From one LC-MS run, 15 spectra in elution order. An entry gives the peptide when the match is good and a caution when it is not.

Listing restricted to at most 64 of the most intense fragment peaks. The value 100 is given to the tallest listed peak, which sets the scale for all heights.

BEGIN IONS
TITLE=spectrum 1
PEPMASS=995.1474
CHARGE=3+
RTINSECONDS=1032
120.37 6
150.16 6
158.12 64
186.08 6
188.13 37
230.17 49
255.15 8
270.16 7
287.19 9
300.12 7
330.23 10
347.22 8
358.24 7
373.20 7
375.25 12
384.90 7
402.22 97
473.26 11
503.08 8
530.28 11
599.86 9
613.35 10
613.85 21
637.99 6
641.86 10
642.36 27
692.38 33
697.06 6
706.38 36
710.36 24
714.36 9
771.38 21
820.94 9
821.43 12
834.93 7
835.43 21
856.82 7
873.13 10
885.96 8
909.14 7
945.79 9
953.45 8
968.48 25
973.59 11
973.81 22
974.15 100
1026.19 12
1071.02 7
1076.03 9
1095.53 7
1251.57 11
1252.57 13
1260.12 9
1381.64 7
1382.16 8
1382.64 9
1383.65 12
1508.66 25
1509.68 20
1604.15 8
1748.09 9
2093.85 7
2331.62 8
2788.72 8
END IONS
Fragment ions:
  230.17 intact tag
  255.15 y2-NH3
  287.19 b1
  300.12 internal GEP[+15.9949]
  402.22 b2
  473.26 b3
  530.28 b4
  613.35 b9^2
  641.86 b10^2
  706.38 b11^2
  710.36 y7-CH4SO
  714.36 b6
  771.38 b7
  834.93 b14^2
  973.81 prec-CH4SO^3
  1251.57 y13-CH4SO
  1252.57 y13-CH4SO iso1
Sequence: [+229.1629]-GDAGP[+15.9949]AGPK[+229.1629]GEP[+15.9949]GSP[+15.9949]GENGAP[+15.9949]GQM[+15.9949]GPR 35%

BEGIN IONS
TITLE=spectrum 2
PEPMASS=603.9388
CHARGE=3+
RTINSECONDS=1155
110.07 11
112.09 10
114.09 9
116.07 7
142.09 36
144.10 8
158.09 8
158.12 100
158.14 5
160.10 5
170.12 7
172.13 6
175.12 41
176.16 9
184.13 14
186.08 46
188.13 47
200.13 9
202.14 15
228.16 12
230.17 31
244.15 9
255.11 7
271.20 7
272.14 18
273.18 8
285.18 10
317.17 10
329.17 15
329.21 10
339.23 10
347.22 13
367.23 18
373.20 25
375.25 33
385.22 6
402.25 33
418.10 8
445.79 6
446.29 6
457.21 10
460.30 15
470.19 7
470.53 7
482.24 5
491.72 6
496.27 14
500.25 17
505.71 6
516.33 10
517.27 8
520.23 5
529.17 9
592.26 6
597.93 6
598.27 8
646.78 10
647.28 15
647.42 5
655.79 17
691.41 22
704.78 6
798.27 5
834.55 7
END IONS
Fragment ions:
  110.07 imm H
  112.09 imm R-NH3
  158.09 y1-NH3
  175.12 y1
  230.17 intact tag
  272.14 y2-NH3
  339.23 a1
  367.23 b1
  385.22 y3-NH3
  402.25 y3
  496.27 b2
  500.25 y4-NH3
  517.27 y4
  597.93 prec-H2O^3
  598.27 prec-NH3^3
  647.28 b9^2
  704.78 b10^2
Sequence: [+229.1629]-HEYQANGPEDLNR + a calcium ion in place of two protons (+37.947 Da) (site open) 40%

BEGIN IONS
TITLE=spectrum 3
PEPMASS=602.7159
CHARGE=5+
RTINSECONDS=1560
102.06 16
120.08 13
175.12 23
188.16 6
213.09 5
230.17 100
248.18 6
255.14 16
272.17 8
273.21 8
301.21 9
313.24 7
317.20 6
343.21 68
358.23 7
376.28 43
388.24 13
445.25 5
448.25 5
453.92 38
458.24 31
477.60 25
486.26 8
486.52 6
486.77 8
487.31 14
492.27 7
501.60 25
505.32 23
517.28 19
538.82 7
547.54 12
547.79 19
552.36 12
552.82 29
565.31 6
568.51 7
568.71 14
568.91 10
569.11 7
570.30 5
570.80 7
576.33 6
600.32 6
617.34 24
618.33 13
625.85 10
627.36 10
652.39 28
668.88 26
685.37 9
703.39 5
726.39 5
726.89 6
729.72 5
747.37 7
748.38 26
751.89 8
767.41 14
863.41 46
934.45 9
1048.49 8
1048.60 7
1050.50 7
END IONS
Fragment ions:
  102.06 imm E
  120.08 imm F
  175.12 y1
  230.17 intact tag
  255.14 y2-NH3
  272.17 y2
  343.21 y3
  458.24 y4
  747.37 y12^2
Sequence: [+229.1629]-EIAALVIDNGSGM[+15.9949]C[+57.0215]K[+229.1629]AGFAGDDAPR 35%

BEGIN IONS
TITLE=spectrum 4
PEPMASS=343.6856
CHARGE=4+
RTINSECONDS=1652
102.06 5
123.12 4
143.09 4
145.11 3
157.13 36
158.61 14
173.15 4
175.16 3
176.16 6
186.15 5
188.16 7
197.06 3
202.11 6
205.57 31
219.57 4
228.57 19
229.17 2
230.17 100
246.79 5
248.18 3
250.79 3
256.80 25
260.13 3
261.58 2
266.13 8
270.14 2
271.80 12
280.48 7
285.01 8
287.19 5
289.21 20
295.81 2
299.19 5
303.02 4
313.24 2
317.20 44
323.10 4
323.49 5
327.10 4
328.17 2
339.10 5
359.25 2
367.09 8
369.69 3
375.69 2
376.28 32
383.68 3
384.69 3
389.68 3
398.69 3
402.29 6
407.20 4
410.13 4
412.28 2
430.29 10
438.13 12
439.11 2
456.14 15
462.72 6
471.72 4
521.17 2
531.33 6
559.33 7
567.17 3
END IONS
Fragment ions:
  102.06 imm E
  230.17 intact tag
  289.21 a1
  317.20 b1
  359.25 y1-NH3
  367.09 internal QAE[+37.9469]
  376.28 y1
  398.69 y5-NH3^2
  402.29 a2
  407.20 y5^2
  412.28 b2-H2O
  430.29 b2
  438.13 internal AQAE[+37.9469]
  462.72 y6-H2O^2
  471.72 y6^2
  531.33 a3
  559.33 b3
Sequence: [+229.1629]-SLEAQAEK[+229.1629] with a calcium ion in place of two protons (+37.947 Da) (unlocalised) 90%

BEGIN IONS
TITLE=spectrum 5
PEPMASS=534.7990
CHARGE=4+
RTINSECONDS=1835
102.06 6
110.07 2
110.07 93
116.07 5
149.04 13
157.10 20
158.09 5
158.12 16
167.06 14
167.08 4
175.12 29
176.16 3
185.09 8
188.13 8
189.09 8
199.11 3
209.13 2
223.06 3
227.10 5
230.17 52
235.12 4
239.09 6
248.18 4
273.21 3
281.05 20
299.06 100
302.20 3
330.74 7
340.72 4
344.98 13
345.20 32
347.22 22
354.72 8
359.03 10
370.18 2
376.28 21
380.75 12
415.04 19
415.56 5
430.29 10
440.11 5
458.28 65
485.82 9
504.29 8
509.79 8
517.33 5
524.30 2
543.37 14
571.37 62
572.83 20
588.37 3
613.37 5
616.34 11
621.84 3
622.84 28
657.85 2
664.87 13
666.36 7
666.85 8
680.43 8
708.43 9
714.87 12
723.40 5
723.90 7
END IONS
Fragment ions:
  102.06 imm E
  110.07 imm H
  157.10 internal PS-CO
  167.08 internal PS-H2O
  185.09 internal PS
  199.11 internal PE-CO
  227.10 internal PE
  230.17 intact tag
  235.12 internal HP
  345.20 b1
  354.72 b4^2
  376.28 y1
  380.75 y3^2
  415.56 y7^3
  430.29 a2
  458.28 b2
  509.79 y5^2
  543.37 a3
  571.37 b3
  622.84 y7^2
  666.36 y8^2
  666.85 y8^2 iso1
  680.43 a4
  708.43 b4
  714.87 y9^2
Sequence: [+229.1629]-DLLHPSPEEEK[+100.0160]RK[+229.1629] 80%

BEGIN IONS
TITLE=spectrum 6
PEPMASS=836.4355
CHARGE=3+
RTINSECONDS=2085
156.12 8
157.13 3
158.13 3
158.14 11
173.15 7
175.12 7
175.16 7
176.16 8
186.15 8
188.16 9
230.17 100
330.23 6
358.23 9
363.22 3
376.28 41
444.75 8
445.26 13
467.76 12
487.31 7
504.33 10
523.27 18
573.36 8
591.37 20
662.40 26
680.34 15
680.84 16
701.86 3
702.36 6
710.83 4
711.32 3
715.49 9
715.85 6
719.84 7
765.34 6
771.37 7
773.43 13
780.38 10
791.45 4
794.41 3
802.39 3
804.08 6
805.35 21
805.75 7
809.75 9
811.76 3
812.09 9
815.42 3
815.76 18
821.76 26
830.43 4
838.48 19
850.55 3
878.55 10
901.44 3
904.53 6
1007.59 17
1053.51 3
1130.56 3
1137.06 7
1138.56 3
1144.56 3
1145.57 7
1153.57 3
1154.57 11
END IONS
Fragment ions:
  230.17 intact tag
  330.23 a1
  358.23 b1
  376.28 y1
  487.31 y2-NH3
  504.33 y2
  573.36 y3-H2O
  591.37 y3
  662.40 y4
  702.36 b7^2
  715.49 b2
  773.43 y5-H2O
  791.45 y5
  802.39 b9^2
  830.43 prec-H2O^3
  850.55 a3
  878.55 b3
  904.53 y6
  1007.59 b4
Sequence: [+229.1629]-QK[+229.1629]YEETQAELEASQK[+229.1629] plus a calcium ion in place of two protons (+37.947 Da), site not determined 90%
Protein: Myosin-4 (Myh4, Q5SX39)
Position in protein: 1462-1476
Taxon: Mus musculus

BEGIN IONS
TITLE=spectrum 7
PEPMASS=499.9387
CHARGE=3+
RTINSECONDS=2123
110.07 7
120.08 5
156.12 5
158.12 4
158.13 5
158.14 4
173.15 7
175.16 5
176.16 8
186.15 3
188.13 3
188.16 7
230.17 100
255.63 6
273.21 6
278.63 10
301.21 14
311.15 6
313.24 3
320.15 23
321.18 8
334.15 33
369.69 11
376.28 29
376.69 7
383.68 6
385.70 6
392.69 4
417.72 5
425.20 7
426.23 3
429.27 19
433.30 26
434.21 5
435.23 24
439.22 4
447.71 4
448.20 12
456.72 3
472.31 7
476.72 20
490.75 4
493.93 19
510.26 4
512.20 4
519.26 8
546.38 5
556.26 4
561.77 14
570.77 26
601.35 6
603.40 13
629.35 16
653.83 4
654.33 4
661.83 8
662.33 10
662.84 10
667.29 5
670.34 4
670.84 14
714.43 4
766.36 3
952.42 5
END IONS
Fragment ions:
  230.17 intact tag
  273.21 a1
  301.21 b1
  376.28 y1
  429.27 b2
  433.30 y2
  472.31 a3
  490.75 y7-H2O^2
  493.93 prec-H2O^3
  546.38 y3
  603.40 y4
  667.29 b4
  714.43 y5-H2O
  766.36 b5
  952.42 b7
Sequence: [+229.1629]-AQAEVEGLGK[+229.1629] and a calcium ion in place of two protons (+37.947 Da), position not fixed by the fragments 90%
Protein: Plectin (Plec, Q9QXS1)
Position in protein: 1174-1183
Taxon: Mus musculus

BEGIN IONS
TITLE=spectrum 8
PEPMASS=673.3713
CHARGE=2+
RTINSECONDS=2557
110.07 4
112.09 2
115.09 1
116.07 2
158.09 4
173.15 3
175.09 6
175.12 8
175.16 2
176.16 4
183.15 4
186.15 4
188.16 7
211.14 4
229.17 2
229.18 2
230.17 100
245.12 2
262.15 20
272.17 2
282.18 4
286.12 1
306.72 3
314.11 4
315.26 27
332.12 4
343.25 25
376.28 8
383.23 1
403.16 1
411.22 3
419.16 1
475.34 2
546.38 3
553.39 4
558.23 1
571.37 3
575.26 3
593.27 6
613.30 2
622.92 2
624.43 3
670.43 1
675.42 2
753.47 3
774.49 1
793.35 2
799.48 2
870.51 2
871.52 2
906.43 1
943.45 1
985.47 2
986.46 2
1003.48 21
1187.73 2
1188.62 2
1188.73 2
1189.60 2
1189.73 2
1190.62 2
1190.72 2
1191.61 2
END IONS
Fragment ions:
  112.09 imm R-NH3
  158.09 y1-NH3
  175.12 y1
  230.17 intact tag
  245.12 y2-NH3
  262.15 y2
  282.18 internal PLA
  315.26 a1
  343.25 b1
  403.16 internal AEW[+15.9949]
  411.22 internal PLAE
  419.16 internal W[+15.9949]ES
  553.39 b3
  575.26 y4-H2O
  593.27 y4
  613.30 internal PLAEW[+15.9949]
  624.43 b4
  753.47 b5
  793.35 y6
  906.43 y7
  985.47 y8-H2O
  986.46 y8-NH3
  1003.48 y8
Sequence: [+229.1629]-IPLAEW[+15.9949]ESR 75%

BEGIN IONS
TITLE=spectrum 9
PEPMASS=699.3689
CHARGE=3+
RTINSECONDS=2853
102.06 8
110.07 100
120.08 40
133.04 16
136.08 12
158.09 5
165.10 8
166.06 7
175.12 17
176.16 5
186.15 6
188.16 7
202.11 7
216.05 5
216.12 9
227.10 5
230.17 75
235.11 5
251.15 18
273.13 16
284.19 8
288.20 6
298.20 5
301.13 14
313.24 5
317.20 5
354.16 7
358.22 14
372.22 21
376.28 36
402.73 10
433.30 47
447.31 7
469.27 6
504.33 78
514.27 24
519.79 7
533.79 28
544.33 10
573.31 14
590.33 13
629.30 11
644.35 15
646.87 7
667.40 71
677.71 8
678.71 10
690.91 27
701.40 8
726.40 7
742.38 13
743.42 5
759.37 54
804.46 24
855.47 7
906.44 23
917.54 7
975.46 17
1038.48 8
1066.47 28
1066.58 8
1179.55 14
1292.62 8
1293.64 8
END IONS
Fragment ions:
  110.07 imm H
  120.08 imm F
  133.04 imm C(cam)
  136.08 imm Y
  230.17 intact tag
  235.11 internal YA
  251.15 internal IH
  273.13 internal HY-CO
  301.13 internal HY
  317.20 a1
  376.28 y1
  402.73 y5^2
  433.30 y2
  504.33 y3
  573.31 b2
  644.35 b3
  667.40 y4
  759.37 b4
  804.46 y5
  906.44 b5
  917.54 y6
  1038.48 a6
  1066.47 b6
  1179.55 b7
Sequence: [+229.1629]-DK[+100.0160]ADFC[+57.0215]IIHYAGK[+229.1629] 90%
Precursor error: +1.7 ppm
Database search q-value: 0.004

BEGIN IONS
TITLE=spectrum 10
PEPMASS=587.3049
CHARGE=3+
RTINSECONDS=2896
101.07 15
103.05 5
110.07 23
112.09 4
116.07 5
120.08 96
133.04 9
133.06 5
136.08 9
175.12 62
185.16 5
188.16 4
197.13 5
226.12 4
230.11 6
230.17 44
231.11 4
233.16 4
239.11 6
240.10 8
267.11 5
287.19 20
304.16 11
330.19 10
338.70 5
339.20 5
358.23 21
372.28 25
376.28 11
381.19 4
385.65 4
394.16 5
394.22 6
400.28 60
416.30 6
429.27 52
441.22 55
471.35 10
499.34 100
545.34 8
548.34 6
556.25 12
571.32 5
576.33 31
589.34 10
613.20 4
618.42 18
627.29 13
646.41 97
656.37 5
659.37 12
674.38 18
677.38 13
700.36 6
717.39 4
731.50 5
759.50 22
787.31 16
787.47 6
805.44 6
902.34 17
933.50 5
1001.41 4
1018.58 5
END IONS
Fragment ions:
  110.07 imm H
  112.09 imm R-NH3
  120.08 imm F
  133.04 imm C(cam)
  175.12 y1
  230.17 intact tag
  239.11 internal HE-CO
  267.11 internal HE
  287.19 b1
  304.16 y2
  372.28 a2
  385.65 y6-NH3^2
  394.16 y6^2
  400.28 b2
  441.22 y3
  471.35 a3
  499.34 b3
  556.25 y4
  618.42 a4
  627.29 y5
  646.41 b4
  731.50 a5
  759.50 b5
  787.31 y6
  902.34 y7
  1001.41 y8
Sequence: [+229.1629]-GIVFLVDC[+57.0215]ADHER 99%
Precursor error: +0.2 ppm
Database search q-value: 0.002
Protein: Small COPII coat GTPase SAR1B (Sar1b, Q9CQC9)
Position in protein: 95-107
Taxon: Mus musculus
Peptide ends: one end was not made by the enzyme

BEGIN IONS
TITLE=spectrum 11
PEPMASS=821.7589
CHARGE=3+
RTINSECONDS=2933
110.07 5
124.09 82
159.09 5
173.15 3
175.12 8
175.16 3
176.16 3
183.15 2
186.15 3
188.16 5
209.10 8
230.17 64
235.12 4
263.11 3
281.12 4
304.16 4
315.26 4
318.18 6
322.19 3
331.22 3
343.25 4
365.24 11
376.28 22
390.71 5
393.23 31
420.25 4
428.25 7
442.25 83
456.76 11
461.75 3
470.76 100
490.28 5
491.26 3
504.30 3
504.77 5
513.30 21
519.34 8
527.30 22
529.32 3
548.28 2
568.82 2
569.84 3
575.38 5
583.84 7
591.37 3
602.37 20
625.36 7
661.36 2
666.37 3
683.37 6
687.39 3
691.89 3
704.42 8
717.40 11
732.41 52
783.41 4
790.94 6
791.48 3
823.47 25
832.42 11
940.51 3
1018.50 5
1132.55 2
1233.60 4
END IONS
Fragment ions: none
Sequence: no reliable match

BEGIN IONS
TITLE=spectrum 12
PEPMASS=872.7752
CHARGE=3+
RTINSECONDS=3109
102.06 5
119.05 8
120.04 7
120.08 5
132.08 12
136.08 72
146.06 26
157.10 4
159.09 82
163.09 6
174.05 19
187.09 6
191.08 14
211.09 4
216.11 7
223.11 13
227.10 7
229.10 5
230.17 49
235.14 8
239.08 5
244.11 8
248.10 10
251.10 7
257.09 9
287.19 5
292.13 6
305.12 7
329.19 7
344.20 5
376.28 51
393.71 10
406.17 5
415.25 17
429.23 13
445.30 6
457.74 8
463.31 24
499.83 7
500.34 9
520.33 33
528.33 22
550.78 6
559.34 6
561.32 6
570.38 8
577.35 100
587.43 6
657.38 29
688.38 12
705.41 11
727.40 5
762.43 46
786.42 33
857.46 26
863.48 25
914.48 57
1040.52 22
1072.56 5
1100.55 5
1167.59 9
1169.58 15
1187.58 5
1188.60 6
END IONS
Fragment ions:
  102.06 imm E
  136.08 imm Y
  157.10 internal VG
  159.09 imm W
  216.11 internal GW-CO
  223.11 internal SY-CO
  230.17 intact tag
  244.11 internal GW
  248.10 internal GW[+3.9949]
  251.10 internal SY
  287.19 b1
  292.13 internal W[+3.9949]T
  305.12 internal GGW[+3.9949]
  344.20 y5-H2O^2
  376.28 y1
  406.17 internal GGW[+3.9949]T
  415.25 b2
  445.30 y2-H2O
  463.31 y2
  500.34 a3
  520.33 y3
  528.33 b3
  559.34 y4-H2O
  577.35 y4
  657.38 b4
  688.38 y5-NH3
  705.41 y5
  762.43 y6
  786.42 b5
  857.46 b6
  863.48 y7
  914.48 b7
  1072.56 a8
  1100.55 b8
  1167.59 y10
  1169.58 b9-H2O
  1187.58 b9
Sequence: [+229.1629]-GQIEEAGWSYVGGW[+3.9949]TGQGGSK[+229.1629] 85%
Precursor error: +0.6 ppm
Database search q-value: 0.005
Protein: ATP-dependent 6-phosphofructokinase, muscle type (Pfkm, P47857)
Position in protein: 446-466
Taxon: Mus musculus

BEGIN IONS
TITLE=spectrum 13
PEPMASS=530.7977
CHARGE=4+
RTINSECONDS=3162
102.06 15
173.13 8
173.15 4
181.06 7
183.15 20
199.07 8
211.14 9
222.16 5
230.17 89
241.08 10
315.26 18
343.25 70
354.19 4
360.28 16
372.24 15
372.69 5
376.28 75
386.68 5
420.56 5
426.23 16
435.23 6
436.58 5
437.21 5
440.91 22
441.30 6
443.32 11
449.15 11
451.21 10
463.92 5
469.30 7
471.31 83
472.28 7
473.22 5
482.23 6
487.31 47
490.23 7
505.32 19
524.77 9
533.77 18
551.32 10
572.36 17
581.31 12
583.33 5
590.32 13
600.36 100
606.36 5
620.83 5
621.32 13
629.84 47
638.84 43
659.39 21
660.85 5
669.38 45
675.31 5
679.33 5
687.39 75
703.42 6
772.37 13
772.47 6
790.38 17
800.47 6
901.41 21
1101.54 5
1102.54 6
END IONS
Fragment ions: none
Sequence: no reliable match

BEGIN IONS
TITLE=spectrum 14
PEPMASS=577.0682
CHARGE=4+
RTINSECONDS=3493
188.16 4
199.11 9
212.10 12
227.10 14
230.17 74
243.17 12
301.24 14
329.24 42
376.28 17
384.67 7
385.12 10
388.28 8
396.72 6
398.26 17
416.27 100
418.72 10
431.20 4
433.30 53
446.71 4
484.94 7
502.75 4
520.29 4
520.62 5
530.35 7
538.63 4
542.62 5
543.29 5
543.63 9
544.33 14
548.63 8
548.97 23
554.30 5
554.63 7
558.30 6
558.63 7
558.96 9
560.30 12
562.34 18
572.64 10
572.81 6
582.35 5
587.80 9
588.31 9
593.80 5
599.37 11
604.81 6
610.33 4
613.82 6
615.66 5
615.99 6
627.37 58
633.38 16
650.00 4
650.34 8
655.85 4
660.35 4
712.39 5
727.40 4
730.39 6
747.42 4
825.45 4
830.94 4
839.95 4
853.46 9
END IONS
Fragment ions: none
Sequence: unidentified

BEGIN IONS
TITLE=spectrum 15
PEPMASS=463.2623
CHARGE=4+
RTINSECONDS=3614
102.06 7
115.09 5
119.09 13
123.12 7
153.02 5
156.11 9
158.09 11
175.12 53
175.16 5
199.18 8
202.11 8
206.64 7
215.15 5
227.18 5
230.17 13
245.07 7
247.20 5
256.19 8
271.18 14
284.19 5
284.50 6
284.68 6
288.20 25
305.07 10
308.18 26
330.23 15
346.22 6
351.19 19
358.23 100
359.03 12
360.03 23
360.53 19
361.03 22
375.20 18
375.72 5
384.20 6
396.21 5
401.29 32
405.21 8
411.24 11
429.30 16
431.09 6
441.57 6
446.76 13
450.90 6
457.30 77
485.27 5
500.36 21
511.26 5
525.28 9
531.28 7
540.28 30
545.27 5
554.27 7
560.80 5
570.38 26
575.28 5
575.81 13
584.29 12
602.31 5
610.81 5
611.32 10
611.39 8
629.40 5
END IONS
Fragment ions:
  102.06 imm E
  158.09 y1-NH3
  175.12 y1
  199.18 internal LL-CO
  227.18 internal LL
  230.17 intact tag
  271.18 y2-NH3
  288.20 y2
  330.23 a1
  358.23 b1
  401.29 y3
  429.30 a2
  457.30 b2
  500.36 y4
  570.38 b3
  575.28 y11-H2O^2
  584.29 y11^2
  611.39 y5-H2O
  629.40 y5
Sequence: [+229.1629]-QVLLSAAEAAEVILR plus a calcium ion in place of two protons (+37.947 Da), site not determined 90%
Protein: T-complex protein 1 subunit beta (Cct2, P80314)
Position in protein: 502-516
Taxon: Mus musculus

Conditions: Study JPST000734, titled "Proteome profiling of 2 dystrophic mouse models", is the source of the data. The sample comes from Mus musculus. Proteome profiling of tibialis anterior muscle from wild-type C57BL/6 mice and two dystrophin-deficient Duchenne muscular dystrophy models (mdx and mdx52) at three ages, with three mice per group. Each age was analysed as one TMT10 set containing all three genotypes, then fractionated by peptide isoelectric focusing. Experimental condition: strain: C57BL/6 background; material: tibialis anterior muscle; health: mixed: healthy and Duchenne muscular dystrophy models; multiplexed genotypes: wild type, mdx, mdx52 (3 mice each); fraction: IEF fraction 53. Protease for the digest: trypsin. Fragmentation was carried out by HCD, with Q Exactive as the instrument.